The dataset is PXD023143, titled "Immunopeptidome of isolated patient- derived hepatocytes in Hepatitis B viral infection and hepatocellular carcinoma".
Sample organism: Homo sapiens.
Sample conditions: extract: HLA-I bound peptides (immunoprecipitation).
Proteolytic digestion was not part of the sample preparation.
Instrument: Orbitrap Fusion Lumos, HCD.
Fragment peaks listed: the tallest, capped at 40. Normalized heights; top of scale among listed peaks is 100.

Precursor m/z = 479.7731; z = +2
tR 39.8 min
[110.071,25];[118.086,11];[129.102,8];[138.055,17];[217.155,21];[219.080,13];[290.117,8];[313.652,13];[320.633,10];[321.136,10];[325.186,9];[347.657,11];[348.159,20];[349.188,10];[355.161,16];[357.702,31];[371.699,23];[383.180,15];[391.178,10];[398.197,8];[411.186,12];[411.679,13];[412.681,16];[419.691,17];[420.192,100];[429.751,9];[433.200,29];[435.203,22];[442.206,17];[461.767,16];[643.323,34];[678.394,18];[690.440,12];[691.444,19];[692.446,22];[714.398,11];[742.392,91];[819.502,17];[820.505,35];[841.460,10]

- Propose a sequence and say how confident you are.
  AM(+15.99)AKPQVVV
How sure: 0.99
Close rivals: nothing close

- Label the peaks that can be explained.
  118.086 y1
217.155 y2
219.080 b2
290.117 b3
313.652 b6-NH3++
325.186 int(PQV)
371.699 b7++
643.323 b6
678.394 b7-CH4SO
714.398 a7
742.392 b7
841.460 b8

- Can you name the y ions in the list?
  y1 and y2.